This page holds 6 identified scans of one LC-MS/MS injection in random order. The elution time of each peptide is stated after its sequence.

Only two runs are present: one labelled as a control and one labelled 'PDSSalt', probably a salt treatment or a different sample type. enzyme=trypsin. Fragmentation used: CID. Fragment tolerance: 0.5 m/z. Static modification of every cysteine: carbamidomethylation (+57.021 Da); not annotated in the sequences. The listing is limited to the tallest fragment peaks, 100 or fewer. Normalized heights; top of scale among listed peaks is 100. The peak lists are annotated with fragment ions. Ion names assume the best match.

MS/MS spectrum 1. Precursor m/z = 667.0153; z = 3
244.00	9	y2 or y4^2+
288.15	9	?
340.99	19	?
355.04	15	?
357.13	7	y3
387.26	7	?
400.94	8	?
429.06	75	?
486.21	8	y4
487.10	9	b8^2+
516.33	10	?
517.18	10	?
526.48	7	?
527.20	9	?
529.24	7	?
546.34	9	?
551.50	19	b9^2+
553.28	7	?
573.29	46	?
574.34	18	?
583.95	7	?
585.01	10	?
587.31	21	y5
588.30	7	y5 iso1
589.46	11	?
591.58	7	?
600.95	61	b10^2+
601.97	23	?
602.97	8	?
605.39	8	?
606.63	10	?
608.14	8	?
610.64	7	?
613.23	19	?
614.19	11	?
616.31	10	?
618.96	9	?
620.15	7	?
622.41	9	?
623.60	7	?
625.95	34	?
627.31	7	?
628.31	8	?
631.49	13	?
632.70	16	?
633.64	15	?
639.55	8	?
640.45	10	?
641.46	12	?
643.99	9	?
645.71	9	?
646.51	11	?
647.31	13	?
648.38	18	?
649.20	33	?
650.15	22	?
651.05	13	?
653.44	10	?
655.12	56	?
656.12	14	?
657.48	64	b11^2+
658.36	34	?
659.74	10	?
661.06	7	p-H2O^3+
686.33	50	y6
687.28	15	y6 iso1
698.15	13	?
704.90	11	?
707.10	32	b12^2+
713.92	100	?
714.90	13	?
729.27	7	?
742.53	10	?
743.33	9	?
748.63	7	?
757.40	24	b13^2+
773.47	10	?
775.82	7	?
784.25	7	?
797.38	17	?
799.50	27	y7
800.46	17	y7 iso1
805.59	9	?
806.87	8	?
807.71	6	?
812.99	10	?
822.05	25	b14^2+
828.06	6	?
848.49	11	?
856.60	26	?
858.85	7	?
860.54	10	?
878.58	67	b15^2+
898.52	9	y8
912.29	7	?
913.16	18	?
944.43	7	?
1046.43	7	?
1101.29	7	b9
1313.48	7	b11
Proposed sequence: FHFEPSPMQVLVTELPK 0.99
RT: 74.9 min

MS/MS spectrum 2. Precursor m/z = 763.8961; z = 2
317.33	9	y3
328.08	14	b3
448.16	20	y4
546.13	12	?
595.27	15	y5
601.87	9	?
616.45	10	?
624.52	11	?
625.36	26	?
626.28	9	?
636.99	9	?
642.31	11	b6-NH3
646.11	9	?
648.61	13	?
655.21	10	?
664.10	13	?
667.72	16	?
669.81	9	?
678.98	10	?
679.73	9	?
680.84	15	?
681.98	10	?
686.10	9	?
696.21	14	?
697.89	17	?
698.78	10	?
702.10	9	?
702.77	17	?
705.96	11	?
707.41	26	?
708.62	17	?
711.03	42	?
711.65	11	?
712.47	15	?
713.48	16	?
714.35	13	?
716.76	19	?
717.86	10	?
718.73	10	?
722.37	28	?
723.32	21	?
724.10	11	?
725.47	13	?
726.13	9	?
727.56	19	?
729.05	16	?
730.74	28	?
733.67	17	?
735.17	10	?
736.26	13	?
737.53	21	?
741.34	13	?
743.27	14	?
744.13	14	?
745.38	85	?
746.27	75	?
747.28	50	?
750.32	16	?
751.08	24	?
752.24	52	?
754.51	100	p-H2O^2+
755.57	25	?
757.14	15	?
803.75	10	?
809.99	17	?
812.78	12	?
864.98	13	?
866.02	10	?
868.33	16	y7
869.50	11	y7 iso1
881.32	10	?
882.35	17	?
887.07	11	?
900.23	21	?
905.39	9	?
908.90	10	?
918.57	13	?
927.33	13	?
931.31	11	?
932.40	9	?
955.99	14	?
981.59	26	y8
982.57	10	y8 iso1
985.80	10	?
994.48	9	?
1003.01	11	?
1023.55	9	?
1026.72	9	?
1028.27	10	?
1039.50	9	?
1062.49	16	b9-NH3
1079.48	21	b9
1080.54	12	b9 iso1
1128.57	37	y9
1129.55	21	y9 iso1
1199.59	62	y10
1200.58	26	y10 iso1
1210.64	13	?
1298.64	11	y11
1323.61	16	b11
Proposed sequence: NNVAFLCLFMLGK 0.99
RT: 86.5 min

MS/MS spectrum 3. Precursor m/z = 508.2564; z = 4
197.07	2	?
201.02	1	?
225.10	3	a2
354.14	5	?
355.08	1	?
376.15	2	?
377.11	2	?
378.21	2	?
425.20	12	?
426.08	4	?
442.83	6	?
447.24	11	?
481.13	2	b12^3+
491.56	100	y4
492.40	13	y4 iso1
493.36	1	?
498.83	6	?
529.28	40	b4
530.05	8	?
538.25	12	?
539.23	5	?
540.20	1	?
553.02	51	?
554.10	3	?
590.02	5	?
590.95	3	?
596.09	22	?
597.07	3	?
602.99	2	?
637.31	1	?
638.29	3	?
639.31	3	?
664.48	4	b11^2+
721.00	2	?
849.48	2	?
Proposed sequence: DHFEPKPTDIFLVSCPK 0.99
RT: 56.9 min

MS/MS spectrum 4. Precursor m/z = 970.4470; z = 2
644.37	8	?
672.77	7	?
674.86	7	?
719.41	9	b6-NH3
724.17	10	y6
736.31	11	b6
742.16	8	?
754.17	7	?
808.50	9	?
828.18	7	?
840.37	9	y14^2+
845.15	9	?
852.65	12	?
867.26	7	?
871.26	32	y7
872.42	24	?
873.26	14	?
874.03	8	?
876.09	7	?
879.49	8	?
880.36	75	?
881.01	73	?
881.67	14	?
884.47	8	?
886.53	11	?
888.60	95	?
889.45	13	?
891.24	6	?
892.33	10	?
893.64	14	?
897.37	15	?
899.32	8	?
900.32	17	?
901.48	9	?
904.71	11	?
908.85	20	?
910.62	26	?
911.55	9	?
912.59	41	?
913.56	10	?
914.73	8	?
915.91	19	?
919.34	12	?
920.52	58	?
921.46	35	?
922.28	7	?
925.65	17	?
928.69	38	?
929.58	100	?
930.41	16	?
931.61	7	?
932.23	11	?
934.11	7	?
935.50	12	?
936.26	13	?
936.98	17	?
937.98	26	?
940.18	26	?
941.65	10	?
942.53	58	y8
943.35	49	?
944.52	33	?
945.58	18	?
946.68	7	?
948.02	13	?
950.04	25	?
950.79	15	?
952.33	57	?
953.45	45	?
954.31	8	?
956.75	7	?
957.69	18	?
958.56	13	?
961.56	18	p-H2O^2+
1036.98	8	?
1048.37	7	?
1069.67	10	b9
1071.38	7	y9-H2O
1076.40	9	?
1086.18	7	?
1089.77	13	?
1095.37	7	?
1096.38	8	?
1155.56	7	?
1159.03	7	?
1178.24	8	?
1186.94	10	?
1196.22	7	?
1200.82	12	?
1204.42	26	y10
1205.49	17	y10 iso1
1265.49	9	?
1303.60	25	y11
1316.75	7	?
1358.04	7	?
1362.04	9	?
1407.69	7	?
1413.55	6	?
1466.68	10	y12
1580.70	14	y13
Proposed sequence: FLVNYVDFAFDDFGDR 0.99
RT: 90.1 min

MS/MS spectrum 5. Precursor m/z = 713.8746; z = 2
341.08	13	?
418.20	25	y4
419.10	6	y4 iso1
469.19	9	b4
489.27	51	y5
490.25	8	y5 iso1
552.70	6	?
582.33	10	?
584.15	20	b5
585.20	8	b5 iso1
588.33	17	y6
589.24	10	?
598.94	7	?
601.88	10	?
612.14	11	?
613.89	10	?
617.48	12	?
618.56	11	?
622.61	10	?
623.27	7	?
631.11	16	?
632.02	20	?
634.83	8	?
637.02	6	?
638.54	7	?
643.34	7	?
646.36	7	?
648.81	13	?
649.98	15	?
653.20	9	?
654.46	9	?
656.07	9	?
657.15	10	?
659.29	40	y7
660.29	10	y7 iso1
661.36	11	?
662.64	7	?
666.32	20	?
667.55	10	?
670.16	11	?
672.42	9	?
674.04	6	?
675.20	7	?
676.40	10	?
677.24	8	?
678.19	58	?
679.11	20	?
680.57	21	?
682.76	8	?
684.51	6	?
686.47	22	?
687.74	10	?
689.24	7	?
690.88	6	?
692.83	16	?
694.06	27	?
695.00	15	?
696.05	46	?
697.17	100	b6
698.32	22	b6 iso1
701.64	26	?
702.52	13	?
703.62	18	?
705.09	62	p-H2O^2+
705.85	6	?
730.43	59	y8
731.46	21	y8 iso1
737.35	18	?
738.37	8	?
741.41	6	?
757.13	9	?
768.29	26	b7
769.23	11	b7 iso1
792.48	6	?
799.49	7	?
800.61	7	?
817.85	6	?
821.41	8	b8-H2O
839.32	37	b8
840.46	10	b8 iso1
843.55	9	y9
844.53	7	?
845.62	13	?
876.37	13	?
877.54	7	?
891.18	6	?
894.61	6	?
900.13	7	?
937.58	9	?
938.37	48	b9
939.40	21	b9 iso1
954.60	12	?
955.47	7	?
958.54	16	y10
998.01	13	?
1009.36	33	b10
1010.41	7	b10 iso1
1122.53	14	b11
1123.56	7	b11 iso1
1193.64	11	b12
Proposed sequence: (-17.03)-QDLEDIAAVALASK 0.99
RT: 90.6 min

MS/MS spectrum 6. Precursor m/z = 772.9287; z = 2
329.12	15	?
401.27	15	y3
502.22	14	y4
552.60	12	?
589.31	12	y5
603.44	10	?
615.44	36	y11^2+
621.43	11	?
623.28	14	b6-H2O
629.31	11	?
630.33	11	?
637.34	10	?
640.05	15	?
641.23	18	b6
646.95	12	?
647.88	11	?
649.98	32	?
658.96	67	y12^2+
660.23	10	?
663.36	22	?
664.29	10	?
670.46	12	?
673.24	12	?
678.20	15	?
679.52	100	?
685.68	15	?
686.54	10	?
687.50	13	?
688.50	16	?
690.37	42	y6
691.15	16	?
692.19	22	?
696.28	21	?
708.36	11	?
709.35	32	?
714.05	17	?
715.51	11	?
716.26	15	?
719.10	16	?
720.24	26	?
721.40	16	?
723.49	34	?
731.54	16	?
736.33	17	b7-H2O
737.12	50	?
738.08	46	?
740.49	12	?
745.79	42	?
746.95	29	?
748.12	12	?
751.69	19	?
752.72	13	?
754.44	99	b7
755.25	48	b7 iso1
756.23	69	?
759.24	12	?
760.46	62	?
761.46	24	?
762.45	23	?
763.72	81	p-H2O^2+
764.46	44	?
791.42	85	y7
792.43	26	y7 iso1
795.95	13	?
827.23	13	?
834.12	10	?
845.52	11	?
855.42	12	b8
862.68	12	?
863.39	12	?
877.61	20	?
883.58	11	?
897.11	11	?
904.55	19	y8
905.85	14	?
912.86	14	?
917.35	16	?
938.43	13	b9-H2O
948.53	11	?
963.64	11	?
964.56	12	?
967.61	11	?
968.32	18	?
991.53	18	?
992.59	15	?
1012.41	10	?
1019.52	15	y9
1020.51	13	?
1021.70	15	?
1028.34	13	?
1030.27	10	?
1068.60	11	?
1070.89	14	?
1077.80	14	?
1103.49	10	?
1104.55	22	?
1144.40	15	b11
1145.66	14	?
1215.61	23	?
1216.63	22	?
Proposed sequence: LDSPLDITTSTIIR 0.99
RT: 70.1 min